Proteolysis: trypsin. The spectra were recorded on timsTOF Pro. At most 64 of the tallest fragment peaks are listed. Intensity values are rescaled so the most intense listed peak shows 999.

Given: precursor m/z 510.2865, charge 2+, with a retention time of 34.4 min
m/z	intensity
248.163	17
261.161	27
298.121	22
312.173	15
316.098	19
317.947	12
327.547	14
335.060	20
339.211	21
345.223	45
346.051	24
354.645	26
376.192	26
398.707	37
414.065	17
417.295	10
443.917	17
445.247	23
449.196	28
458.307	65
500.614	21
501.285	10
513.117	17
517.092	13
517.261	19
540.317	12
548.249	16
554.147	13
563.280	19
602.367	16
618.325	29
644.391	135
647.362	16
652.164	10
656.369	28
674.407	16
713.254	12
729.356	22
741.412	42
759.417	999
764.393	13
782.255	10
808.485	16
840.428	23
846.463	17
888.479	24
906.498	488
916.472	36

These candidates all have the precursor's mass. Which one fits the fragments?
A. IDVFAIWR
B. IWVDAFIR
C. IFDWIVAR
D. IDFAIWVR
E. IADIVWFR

The answer is C. Matches among the b and y ions: 1 for A, 1 for B, 7 for C, 3 for D and 1 for E.

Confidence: high
Peak annotations:
b2 261.161
y3 345.223
b3 376.192
y4 458.307
precursor-H2O 2+ 501.285
y5 644.391
y6-H2O 741.412
y6 759.417
y7-H2O 888.479
y7 906.498